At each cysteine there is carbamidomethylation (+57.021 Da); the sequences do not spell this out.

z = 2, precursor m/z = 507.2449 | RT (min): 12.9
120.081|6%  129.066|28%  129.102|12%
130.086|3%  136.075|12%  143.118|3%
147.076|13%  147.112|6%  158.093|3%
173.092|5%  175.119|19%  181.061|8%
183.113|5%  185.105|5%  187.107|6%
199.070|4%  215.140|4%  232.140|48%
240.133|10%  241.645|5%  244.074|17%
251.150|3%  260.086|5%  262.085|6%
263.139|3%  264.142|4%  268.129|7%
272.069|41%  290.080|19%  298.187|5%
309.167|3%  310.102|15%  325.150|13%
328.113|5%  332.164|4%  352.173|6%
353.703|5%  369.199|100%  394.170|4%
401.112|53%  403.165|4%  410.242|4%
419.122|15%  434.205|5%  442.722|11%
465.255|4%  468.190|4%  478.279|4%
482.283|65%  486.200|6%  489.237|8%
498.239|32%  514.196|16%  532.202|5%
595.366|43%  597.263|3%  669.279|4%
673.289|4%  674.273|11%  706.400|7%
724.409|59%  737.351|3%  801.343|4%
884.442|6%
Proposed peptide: ECELIHGR
Confidence in the match: 99%
Precursor mass error: -0.8 ppm; Explained intensity: 69%; Residues whose order the peaks leave open: none
Fragment annotation: 158.093 [y1-NH3+]; 175.119 [y1+]; 232.140 [y2+]; 241.645 [y4++]; 251.150 [internal IH]; 262.085 [a2+]; 272.069 [b2-H2O+]; 290.080 [b2+]; 298.187 [y5++]; 352.173 [y3-NH3+]; 353.703 [y6-H2O++]; 369.199 [y3+]; 401.112 [b3-H2O+]; 403.165 [internal CEL]; 419.122 [b3+]; 434.205 [y7-NH3++]; 442.722 [y7++]; 465.255 [y4-NH3+]; 482.283 [y4+]; 498.239 [p-H2O++]; 514.196 [b4-H2O+]; 532.202 [b4+]; 595.366 [y5+]; 706.400 [y6-H2O+]; 724.409 [y6+]; 884.442 [y7+]

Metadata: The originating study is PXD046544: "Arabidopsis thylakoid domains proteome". The sample analysed here came from Arabidopsis thaliana. Thylakoids from rosettes solubilised with digitonin, fractions pelleted by differential centrifugation; short SDS-PAGE, in-gel trypsin digestion; C18 nanoLC 60 min gradient, Q Exactive HF data-dependent MS/MS, iRT peptides spiked. Experimental condition: strain: Col-0; genotype: wild type; material: thylakoid grana fraction. Digest: trypsin. Fragmentation used: HCD.